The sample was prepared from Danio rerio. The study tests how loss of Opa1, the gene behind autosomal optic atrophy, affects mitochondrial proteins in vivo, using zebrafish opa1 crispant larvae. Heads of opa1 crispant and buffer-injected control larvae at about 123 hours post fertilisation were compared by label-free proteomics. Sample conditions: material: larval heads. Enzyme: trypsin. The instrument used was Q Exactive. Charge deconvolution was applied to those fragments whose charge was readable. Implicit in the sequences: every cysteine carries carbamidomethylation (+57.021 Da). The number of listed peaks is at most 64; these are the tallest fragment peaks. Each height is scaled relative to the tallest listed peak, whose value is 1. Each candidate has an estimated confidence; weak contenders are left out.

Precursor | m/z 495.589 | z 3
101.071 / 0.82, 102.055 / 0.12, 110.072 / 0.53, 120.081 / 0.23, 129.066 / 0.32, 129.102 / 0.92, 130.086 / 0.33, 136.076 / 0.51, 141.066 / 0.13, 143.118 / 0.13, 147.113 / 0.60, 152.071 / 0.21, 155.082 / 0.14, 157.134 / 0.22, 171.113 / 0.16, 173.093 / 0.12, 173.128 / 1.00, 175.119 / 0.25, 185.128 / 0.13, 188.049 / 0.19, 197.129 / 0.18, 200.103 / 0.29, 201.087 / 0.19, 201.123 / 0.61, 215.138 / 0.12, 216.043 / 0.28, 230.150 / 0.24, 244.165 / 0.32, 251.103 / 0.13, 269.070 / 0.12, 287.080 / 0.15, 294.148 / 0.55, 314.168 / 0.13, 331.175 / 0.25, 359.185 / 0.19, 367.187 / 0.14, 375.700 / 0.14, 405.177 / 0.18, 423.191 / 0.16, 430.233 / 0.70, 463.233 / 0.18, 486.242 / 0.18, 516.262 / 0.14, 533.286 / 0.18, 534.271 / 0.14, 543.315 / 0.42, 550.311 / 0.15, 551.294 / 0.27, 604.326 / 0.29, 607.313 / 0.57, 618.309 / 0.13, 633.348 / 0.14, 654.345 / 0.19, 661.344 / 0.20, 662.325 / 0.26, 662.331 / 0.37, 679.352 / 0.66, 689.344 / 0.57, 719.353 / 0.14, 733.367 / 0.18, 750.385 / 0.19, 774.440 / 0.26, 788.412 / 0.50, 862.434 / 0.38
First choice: QLHTAQAQLAEM[Oxidation]K, very strong
PTMs: oxidation on M12 | Monoisotopic mass: 1483.7453 Da | Matched intensity: 49% | Cleavages seen: 7 of 12 | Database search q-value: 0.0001 | Source protein: Myosin-9a isoform X1 (myh9a, A0A8M2BD16) | Taxon: Danio rerio | Measured neutral mass: 1483.745 Da | Stretches of unproven order: Q1-A5, L9-A10
Marked peaks: a1 at 101.07, imm. E at 102.06, imm. H at 110.07, y1-H2O at 129.10, y1-NH3 at 130.09, y1 at 147.11, y2-CH4SO at 230.15, y2 at 294.15, int(LAE) at 314.17, b6-H2O^2 at 331.18, y6-H2O^2 at 359.19, b7-NH3^2 at 367.19, b7^2 at 375.70, y3-H2O at 405.18, y3 at 423.19, y4-CH4SO at 430.23, b4-NH3 at 463.23, b5-H2O at 533.29, b5-NH3 at 534.27, y5-CH4SO at 543.32, b5 at 551.29, y5 at 607.31, b6-H2O at 661.34, b6-NH3 at 662.33, b6 at 679.35, b7-NH3 at 733.37, b7 at 750.39